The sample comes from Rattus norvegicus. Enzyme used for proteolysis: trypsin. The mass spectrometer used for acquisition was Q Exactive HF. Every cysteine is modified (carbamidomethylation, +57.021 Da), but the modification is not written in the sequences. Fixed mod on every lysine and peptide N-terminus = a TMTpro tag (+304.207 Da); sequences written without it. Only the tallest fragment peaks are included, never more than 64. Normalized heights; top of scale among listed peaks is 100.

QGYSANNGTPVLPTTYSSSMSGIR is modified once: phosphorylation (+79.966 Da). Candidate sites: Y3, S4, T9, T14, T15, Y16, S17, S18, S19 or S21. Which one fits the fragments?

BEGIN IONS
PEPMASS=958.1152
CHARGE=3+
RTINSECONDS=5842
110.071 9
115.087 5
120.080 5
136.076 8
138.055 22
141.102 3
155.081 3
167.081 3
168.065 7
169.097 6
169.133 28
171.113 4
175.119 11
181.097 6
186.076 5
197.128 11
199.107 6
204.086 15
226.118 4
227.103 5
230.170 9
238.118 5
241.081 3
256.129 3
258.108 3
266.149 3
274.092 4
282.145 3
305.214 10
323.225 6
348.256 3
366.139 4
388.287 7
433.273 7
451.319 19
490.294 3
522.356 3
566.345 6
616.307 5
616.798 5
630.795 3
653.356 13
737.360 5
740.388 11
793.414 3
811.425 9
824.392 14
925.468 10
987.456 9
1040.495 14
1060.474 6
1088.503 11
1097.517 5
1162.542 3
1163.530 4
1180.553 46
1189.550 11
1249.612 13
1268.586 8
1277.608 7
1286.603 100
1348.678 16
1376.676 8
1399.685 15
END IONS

The modification resides on T9; written in full, QGYSANNGT[Phospho]PVLPTTYSSSMSGIR. Modification at T9 explains b4 at 740.388 and b5 at 811.425; modification at S4 does not. The signal assigned to y11 at 1189.550, y12 at 1286.603 and y13 at 1399.685 is compatible with T9 and not with T14. On the basis of b3 at 653.356, b4 at 740.388 and b5 at 811.425, the site that fits is T9, not Y3.

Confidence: good, 90%
Fragment matches:
136.08,immonium Y
175.12,y1
305.21,tag ion
433.27,b1
490.29,b2
653.36,b3
737.36,y7
740.39,b4
793.41,b5-H2O
811.43,b5
824.39,y8
925.47,b6
987.46,y9
1088.50,y10
1189.55,y11
1268.59,y12-H2O
1286.60,y12
1399.69,y13